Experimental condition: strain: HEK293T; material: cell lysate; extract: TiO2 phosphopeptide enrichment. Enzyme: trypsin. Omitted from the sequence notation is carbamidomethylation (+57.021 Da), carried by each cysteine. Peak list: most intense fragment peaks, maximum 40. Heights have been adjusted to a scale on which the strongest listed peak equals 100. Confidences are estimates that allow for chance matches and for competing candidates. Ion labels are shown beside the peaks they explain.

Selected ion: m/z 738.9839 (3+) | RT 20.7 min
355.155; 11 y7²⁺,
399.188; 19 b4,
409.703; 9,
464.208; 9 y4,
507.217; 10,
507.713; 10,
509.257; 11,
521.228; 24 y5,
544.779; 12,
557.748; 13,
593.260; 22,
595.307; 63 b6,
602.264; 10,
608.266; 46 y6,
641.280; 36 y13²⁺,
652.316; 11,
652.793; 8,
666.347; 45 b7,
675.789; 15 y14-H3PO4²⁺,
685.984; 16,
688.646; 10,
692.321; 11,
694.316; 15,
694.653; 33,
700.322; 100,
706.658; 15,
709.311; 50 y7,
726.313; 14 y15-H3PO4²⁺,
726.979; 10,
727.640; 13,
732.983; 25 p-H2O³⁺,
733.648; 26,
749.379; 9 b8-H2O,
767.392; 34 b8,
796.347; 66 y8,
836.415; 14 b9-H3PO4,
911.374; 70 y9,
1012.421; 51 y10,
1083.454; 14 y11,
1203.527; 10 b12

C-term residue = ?
Arginine (R)

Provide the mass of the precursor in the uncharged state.
The calculation (m/z − 1.00728) × 3 returns 2213.930 Da.

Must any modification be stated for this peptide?
Yes. Modification(s): phosphorylation on S9.

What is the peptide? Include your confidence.
PAETPVATS[+79.9663]PTATDSTSGDSSR
Match probability: 99%
Competing matches: none

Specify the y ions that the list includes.
y4, y5, y6, y7, y8, y9, y10, y11 and y13.

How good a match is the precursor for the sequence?
Using the theoretical m/z of 738.9848, one obtains an error of -1.2 ppm.

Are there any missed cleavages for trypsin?
It has none.

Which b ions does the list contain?
b4, b6, b7, b8 and b12.